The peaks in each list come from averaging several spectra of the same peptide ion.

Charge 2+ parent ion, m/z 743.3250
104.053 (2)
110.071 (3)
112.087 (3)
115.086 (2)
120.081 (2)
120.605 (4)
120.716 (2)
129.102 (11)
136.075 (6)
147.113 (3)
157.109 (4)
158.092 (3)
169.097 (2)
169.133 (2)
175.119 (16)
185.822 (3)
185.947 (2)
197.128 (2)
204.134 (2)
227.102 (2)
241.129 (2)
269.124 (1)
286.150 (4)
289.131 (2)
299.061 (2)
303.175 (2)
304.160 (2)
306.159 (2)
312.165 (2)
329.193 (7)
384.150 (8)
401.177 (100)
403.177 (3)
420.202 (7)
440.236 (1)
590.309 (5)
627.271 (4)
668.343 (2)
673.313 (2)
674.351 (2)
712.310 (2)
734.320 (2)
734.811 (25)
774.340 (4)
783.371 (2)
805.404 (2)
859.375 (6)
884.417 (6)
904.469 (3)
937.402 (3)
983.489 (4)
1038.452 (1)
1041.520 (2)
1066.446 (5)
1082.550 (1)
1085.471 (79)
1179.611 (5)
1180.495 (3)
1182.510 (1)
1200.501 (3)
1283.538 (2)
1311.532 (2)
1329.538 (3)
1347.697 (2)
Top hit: REDPEFYENMR
Chance of being right: 0.99
Modified residues: none; Share of listed intensity explained: 77%; Source protein: Inducible lysine decarboxylase (cadA, P0A9H3); Protein positions: 575-585; Taxon: Escherichia coli
Assignments: 175.119 y1 | 306.159 y2 | 420.202 y3 | 712.310 y5 | 859.375 y6 | 1085.471 y8 | 1200.501 y9 | 1329.538 y10 | 286.150 b2 | 401.177 b3 | 627.271 b5 | 774.340 b6 | 937.402 b7 | 1066.446 b8 | 1180.495 b9 | 1311.532 b10 | 157.109 y1-18 | 158.092 y1-17 | 289.131 y2-17 | 403.177 y3-17 | 269.124 b2-17 | 384.150 b3-17 | 1038.452 a8 | 1283.538 a10 | 734.320 precursor-18^2+ | 734.811 precursor-17^2+ | 227.102 int(PE) | 104.053 Imm-M | 112.087 Imm-R-17 | 120.081 Imm-F | 136.075 Imm-Y

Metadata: Derived from Escherichia coli. Fragmentation: HCD.